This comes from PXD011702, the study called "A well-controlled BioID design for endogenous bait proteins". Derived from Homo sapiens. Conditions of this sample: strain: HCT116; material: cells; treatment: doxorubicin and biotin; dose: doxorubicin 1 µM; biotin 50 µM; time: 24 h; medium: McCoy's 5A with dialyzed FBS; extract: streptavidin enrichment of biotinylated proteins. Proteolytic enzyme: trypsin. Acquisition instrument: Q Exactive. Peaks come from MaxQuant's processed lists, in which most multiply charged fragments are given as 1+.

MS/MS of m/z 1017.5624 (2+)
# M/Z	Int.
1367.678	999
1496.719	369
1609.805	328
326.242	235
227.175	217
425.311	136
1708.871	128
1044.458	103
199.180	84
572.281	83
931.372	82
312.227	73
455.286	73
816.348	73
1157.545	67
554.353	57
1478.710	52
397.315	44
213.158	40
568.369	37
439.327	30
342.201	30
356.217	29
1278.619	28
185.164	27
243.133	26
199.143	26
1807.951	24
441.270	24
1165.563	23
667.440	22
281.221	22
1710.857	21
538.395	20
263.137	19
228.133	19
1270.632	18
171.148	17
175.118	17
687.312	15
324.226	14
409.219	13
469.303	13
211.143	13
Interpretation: ILVVIEPLLIDEDYYAR, probability 99%
Elemental formula: C96H152N20O28 | Precursor error: +0.9 ppm | Organism: Homo sapiens | Measured neutral mass: 2033.110 Da | Stretches of unproven order: Y15-A16
Annotation:
| m/z | ion |
|---|---|
| 1367.68 | y11 |
| 1496.72 | y12 |
| 1609.81 | y13 |
| 326.24 | b3 |
| 227.18 | b2 |
| 425.31 | b4 |
| 1708.87 | y14 |
| 1044.46 | y8 |
| 199.18 | a2 |
| 572.28 | y4 |
| 931.37 | y7 |
| 312.23 | internal-LVV |
| 455.29 | internal-LLID |
| 816.35 | y6 |
| 1157.55 | y9 |
| 1478.71 | y12-H2O |
| 397.32 | a4 |
| 213.16 | internal-LV |
| 342.20 | internal-VIE |
| 185.16 | internal-LV-CO |
| 243.13 | internal-IE |
| 199.14 | internal-VV |
| 1807.95 | y15 |
| 441.27 | internal-VVIE |
| 667.44 | b6 |
| 538.40 | b5 |
| 1270.63 | y10 |
| 171.15 | internal-VV-CO |
| 175.12 | y1 |
| 687.31 | y5 |
| 324.23 | internal-PLL |
| 409.22 | y3 |
| 211.14 | internal-PL |